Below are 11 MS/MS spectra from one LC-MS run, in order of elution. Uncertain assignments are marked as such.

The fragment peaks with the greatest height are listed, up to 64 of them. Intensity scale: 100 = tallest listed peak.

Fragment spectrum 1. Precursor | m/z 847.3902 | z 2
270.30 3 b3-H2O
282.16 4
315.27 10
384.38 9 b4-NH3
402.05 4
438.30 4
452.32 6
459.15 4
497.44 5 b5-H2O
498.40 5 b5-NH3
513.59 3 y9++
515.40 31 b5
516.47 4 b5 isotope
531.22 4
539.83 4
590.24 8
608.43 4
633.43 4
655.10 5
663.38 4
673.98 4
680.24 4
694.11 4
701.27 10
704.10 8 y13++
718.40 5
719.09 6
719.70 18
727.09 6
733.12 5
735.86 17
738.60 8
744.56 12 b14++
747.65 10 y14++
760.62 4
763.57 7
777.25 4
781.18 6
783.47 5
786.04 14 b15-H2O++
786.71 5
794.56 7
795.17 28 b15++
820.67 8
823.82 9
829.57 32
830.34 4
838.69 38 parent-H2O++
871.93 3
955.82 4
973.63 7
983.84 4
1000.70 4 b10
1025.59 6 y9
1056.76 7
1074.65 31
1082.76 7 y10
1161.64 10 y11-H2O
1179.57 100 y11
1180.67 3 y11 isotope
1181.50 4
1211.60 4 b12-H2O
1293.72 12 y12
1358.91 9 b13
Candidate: LSSLNPGSDEKTEETS, probability 99%
Mods: none; Matched intensity: 52%; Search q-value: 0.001

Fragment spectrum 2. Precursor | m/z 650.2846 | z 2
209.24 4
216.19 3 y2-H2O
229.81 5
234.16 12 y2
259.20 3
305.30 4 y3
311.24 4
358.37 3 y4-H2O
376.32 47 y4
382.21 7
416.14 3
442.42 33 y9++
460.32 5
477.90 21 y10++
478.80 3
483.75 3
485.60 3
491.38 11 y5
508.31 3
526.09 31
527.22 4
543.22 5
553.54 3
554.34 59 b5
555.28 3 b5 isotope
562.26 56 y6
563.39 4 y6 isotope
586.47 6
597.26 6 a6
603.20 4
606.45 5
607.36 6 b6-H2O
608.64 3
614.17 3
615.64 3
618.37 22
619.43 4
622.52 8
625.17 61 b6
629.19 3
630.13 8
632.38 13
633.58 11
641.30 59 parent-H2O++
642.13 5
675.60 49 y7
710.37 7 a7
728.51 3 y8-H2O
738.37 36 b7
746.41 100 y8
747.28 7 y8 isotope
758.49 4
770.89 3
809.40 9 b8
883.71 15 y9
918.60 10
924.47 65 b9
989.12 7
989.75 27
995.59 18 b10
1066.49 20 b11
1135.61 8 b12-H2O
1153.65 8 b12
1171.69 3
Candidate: C(pyrocam)SDAHAIADAASK, probability 65%

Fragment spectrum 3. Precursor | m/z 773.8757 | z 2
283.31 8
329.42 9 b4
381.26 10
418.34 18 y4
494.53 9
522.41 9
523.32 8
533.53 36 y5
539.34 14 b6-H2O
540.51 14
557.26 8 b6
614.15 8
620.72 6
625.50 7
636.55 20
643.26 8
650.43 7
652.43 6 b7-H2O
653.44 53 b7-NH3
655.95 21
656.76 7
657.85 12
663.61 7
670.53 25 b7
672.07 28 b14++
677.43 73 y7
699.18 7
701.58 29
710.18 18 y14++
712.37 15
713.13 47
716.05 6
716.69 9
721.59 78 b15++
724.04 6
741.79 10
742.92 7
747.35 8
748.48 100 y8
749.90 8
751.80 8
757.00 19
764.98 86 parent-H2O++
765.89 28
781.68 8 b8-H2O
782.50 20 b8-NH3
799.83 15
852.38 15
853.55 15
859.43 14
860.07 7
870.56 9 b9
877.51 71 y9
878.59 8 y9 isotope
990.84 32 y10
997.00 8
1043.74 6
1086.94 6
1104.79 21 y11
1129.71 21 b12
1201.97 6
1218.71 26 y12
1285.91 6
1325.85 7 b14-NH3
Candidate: GASINNLEAGSDGRVS, probability 99%
Mods: none; Matched intensity: 63%; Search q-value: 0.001

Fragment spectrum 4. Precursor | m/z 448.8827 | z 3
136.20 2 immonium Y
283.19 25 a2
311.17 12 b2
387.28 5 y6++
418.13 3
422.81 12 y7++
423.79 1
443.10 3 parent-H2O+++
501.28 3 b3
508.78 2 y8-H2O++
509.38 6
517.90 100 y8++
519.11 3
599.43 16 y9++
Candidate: FYW(kyn)APTREDR, probability 40%

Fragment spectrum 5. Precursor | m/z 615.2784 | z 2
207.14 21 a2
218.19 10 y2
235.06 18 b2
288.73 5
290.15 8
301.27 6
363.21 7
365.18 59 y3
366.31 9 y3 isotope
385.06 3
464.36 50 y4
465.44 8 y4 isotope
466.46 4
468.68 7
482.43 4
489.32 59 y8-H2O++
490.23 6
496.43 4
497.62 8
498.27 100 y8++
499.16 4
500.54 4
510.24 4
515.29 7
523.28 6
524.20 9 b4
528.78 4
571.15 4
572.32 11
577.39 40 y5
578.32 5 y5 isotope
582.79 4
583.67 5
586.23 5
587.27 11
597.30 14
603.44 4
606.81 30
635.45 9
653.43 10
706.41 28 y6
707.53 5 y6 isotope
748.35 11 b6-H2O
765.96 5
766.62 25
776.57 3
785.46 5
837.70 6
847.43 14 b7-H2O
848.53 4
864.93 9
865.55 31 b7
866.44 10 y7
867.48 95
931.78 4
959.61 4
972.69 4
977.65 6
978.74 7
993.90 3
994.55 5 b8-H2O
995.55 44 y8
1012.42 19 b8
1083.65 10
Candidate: SFQ(deam)C(cam)ELVM(ox)AK, probability 80%

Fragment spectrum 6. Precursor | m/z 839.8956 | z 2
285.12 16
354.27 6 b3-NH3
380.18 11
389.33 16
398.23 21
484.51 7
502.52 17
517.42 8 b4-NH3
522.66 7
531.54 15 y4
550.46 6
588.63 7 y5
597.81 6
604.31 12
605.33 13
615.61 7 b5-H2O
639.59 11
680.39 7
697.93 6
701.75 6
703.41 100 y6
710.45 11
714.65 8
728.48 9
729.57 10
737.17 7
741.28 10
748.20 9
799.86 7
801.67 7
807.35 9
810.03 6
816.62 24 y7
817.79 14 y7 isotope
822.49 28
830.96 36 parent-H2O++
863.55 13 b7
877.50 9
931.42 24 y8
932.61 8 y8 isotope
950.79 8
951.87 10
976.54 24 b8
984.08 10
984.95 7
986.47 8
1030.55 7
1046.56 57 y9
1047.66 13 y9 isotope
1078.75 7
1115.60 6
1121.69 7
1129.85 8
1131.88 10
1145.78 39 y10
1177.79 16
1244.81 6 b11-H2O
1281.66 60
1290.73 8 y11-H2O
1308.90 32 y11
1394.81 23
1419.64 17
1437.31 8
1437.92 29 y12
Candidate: LQEYVDDIN(deam)GNIER, probability 90%
Mods: deamidation on N9; Matched intensity: 49%; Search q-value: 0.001

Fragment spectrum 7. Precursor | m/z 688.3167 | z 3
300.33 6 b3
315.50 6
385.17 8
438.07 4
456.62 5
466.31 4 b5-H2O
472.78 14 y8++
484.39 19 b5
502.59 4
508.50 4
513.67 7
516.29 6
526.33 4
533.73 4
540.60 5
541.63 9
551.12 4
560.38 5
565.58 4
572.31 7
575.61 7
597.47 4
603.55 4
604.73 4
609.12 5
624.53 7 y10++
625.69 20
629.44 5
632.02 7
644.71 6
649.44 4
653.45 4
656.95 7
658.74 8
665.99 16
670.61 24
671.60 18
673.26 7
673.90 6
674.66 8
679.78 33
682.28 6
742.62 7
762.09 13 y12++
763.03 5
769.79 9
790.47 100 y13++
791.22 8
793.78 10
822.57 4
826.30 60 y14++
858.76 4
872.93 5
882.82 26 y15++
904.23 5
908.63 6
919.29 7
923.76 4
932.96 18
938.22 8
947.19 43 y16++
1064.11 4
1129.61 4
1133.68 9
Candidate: AVELAGC(cam)DW(kyn)IHVDVM(ox)DGR, probability 80%

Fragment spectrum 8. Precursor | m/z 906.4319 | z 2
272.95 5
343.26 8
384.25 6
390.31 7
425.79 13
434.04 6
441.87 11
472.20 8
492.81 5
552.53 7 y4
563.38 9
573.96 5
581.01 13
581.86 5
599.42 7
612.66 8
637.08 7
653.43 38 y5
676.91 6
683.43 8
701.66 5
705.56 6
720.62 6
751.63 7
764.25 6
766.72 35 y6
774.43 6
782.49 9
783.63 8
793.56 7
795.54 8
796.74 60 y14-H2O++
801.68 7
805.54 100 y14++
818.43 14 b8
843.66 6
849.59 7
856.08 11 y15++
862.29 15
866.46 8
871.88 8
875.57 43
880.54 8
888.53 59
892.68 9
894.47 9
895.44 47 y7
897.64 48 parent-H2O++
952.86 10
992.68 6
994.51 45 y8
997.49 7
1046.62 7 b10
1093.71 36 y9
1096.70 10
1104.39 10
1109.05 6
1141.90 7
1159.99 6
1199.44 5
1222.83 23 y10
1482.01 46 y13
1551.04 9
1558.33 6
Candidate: TTQN(deam)GSEVVELTEFEK, probability 95%
Mods: deamidation on N4; Matched intensity: 53%; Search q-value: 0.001

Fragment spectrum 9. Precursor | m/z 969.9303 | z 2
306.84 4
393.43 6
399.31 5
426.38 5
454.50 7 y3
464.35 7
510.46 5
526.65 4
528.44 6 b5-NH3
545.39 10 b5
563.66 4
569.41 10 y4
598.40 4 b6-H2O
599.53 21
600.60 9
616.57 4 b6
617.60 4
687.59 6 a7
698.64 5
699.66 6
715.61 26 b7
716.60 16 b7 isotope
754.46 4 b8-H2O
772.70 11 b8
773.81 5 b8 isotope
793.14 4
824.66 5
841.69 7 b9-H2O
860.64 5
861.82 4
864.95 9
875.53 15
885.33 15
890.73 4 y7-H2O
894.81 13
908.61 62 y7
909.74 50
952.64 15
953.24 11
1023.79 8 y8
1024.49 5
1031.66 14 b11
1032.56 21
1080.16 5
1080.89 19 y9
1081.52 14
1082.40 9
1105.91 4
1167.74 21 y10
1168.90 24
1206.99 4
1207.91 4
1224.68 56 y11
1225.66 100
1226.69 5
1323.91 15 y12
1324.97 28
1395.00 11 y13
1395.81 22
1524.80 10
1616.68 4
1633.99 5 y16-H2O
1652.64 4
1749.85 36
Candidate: W(kyn)PGAEAVGSGDPLEDFC(cam)K, probability 85%
Mods: oxidation to kynurenine on W1 and carbamidomethylation on C17; Matched intensity: 38%; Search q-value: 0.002

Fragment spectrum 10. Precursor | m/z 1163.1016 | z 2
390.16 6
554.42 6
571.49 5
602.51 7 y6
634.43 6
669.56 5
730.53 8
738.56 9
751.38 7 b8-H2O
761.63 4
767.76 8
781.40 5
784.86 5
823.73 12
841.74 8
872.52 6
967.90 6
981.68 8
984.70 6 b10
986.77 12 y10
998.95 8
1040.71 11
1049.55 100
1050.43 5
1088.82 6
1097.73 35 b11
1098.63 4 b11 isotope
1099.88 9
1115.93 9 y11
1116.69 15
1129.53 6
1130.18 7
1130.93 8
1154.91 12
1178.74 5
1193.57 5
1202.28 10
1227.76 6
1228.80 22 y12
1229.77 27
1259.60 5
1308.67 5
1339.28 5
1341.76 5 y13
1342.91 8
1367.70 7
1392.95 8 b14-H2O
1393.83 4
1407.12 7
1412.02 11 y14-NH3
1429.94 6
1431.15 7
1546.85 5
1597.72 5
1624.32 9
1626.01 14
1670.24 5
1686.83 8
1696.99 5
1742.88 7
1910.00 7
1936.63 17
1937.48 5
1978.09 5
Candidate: VEPAEGGEQSILEADVVLVSAGR, probability 90%
Mods: none; Matched intensity: 20%; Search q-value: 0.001

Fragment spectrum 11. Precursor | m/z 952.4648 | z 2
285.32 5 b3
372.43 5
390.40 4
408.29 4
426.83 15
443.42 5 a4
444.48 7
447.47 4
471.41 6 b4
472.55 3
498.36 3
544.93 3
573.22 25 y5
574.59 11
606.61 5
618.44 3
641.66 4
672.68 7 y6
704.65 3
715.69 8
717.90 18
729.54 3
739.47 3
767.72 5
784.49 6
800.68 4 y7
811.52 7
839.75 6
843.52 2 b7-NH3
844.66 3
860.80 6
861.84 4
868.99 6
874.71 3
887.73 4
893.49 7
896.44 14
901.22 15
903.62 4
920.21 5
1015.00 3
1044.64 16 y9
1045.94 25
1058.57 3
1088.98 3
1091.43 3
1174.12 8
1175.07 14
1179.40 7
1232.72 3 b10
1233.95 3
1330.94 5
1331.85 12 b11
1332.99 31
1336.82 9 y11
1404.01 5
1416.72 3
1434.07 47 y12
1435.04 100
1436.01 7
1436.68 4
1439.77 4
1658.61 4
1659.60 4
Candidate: NLGWPYEPFQVPDDVK, probability 99%
Mods: none; Matched intensity: 25%; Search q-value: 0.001

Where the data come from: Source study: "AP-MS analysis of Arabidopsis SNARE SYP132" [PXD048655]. The sample comes from Arabidopsis thaliana. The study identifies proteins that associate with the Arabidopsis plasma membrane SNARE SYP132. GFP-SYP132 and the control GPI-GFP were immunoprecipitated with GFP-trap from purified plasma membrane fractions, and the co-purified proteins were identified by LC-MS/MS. Sample conditions: material: plasma membrane fraction, GFP-trap co-immunoprecipitate. The digestion used trypsin. How were the spectra acquired? On LTQ Orbitrap Elite, using CID. Fragment masses are of low resolution, good to about 0.5 m/z.